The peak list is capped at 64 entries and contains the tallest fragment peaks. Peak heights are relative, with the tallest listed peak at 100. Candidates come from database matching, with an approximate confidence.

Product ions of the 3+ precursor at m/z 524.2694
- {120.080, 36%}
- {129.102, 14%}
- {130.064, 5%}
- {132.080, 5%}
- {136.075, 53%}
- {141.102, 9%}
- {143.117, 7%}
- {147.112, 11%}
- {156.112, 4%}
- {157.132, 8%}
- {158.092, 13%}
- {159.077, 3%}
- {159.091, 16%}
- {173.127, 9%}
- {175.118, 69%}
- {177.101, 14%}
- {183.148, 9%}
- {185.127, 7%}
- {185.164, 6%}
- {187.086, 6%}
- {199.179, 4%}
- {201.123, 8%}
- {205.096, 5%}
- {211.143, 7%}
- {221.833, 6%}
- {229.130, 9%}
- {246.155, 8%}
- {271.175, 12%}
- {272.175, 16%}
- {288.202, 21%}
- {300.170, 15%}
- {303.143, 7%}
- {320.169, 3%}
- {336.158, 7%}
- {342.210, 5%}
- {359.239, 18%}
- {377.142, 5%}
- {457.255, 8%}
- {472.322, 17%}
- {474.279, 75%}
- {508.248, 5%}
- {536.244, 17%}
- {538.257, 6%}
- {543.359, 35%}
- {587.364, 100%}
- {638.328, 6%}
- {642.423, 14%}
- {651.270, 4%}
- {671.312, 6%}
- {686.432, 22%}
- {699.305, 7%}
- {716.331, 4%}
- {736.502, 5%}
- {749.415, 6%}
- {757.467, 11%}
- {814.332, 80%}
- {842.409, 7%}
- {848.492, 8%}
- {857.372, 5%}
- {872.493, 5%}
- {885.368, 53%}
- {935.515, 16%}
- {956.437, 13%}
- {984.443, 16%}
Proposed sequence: YRDTYDAVLWLR, high
PTMs: none | Formula: C73H107N19O20 | Monoisotopic mass: 1569.7940 Da | Matched intensity: 65% | Bonds covered: 9 of 11 | Taxon: Mus musculus | Precursor neutral mass: 1569.786 Da | Stretches of unproven order: Y1-R2, D3-T4
Fragment matches:
- {120.080, 36%} (n/a)
- {129.102, 14%} (n/a)
- {130.064, 5%} (n/a)
- {132.080, 5%} (n/a)
- {136.075, 53%} (immonium Y)
- {141.102, 9%} (n/a)
- {143.117, 7%} (n/a)
- {147.112, 11%} (n/a)
- {156.112, 4%} (n/a)
- {157.132, 8%} (n/a)
- {158.092, 13%} (y(1)-NH3)
- {159.077, 3%} (n/a)
- {159.091, 16%} (immonium W)
- {173.127, 9%} (n/a)
- {175.118, 69%} (y(1))
- {177.101, 14%} (n/a)
- {183.148, 9%} (n/a)
- {185.127, 7%} (n/a)
- {185.164, 6%} (n/a)
- {187.086, 6%} (n/a)
- {199.179, 4%} (n/a)
- {201.123, 8%} (n/a)
- {205.096, 5%} (n/a)
- {211.143, 7%} (n/a)
- {221.833, 6%} (n/a)
- {229.130, 9%} (y(3)-NH3++)
- {246.155, 8%} (n/a)
- {271.175, 12%} (y(2)-NH3)
- {272.175, 16%} (int LW-CO)
- {288.202, 21%} (y(2))
- {300.170, 15%} (int LW)
- {303.143, 7%} (b(2)-NH3)
- {320.169, 3%} (b(2))
- {336.158, 7%} (n/a)
- {342.210, 5%} (n/a)
- {359.239, 18%} (n/a)
- {377.142, 5%} (n/a)
- {457.255, 8%} (y(3)-NH3)
- {472.322, 17%} (n/a)
- {474.279, 75%} (y(3))
- {508.248, 5%} (a(4))
- {536.244, 17%} (b(4))
- {538.257, 6%} (n/a)
- {543.359, 35%} (n/a)
- {587.364, 100%} (y(4))
- {638.328, 6%} (n/a)
- {642.423, 14%} (n/a)
- {651.270, 4%} (n/a)
- {671.312, 6%} (a(5))
- {686.432, 22%} (y(5))
- {699.305, 7%} (b(5))
- {716.331, 4%} (n/a)
- {736.502, 5%} (n/a)
- {749.415, 6%} (n/a)
- {757.467, 11%} (y(6))
- {814.332, 80%} (b(6))
- {842.409, 7%} (n/a)
- {848.492, 8%} (n/a)
- {857.372, 5%} (a(7))
- {872.493, 5%} (y(7))
- {885.368, 53%} (b(7))
- {935.515, 16%} (n/a)
- {956.437, 13%} (a(8))
- {984.443, 16%} (b(8))

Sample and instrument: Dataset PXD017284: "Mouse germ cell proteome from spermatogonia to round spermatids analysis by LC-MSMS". The biological material was derived from Mus musculus. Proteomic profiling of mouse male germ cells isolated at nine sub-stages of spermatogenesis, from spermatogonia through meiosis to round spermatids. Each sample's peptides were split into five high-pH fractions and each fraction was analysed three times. Proteolysis: trypsin. Mass spectrometer: Q Exactive HF. Fragmentation method: HCD.